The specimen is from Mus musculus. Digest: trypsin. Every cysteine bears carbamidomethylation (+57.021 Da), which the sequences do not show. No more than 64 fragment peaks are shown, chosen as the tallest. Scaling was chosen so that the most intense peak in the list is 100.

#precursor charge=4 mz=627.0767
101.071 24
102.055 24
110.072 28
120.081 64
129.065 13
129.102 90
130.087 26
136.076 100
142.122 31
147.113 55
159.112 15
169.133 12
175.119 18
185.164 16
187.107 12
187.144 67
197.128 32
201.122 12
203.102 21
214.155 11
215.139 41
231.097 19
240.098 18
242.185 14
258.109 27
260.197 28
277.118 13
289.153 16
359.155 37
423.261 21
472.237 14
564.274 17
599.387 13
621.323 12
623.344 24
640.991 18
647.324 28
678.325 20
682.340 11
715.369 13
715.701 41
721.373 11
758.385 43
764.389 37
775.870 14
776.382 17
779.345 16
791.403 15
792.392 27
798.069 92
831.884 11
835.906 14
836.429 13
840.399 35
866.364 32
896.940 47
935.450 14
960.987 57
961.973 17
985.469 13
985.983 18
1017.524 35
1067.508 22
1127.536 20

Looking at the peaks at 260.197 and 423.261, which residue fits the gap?
Gap 163.064: tyrosine (Y), residue mass 163.063.

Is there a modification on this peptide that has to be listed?
No modification to report.

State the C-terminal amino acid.
Lysine [K].

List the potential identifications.
1) ITEQIKIEQEARDDNVAEYLK (high)

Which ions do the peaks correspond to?
101.071 = immonium Q, 102.055 = immonium E, 129.102 = y1-H2O, 130.087 = y1-NH3, 136.076 = immonium Y, 147.113 = y1, 187.144 = a2, 197.128 = b2-H2O, 203.102 = int. TE-CO, 215.139 = b2, 231.097 = int. TE, 240.098 = int. EQ-H2O, 242.185 = y2-H2O, 258.109 = int. EQ, 260.197 = y2, 359.155 = int. TEQ, 423.261 = y3, 472.237 = b4, 623.344 = y5, 640.991 = y16 3+, 647.324 = y11 2+, 721.373 = y18 3+, 764.389 = y19 3+, 775.870 = y13 2+, 798.069 = y20 3+, 831.884 = y14-NH3 2+, 840.399 = y14 2+, 896.940 = y15 2+, 960.987 = y16 2+, 1017.524 = y17 2+

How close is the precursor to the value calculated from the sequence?
Since the calculated m/z is 627.0762, the error works out to +0.7 ppm.

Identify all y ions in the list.
y1, y2, y3, y5, y11, y13, y14, y15, y16, y17, y18, y19 and y20.

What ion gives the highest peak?
m/z 136.076 is assigned as immonium Y, that is, the immonium ion of tyrosine.

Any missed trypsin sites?
Cleavage did not occur after K6 and R12; the total is 2.